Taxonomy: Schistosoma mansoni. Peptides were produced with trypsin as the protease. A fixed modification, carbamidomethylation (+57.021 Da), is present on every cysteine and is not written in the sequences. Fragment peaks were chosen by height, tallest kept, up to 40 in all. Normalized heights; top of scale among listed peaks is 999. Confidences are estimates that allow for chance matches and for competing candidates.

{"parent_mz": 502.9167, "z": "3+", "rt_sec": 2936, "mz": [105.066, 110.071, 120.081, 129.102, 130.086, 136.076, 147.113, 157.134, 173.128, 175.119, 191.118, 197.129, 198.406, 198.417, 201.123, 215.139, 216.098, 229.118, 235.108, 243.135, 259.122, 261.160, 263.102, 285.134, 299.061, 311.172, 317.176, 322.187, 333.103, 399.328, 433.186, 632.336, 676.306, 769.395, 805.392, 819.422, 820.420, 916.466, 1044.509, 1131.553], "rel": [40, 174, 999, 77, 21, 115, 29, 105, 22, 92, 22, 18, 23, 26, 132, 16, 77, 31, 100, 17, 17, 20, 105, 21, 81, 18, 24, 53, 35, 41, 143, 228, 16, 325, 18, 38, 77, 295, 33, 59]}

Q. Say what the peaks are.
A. 110.07: Imm-H, 120.08: Imm-F, 173.13: internal LS-CO, 175.12: y1+, 201.12: internal LS, 216.10: internal SQ, 229.12: internal DL, 235.11: a2+, 263.10: b2+, 285.13: internal FH, 632.34: y5+, 769.40: y6+, 916.47: y7+, 1131.55: y9+

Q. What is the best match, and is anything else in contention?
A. FDLSQFHESQLR (secure)

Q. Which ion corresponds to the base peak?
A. The m/z 120.081 peak is Imm-F, meaning the immonium ion of phenylalanine.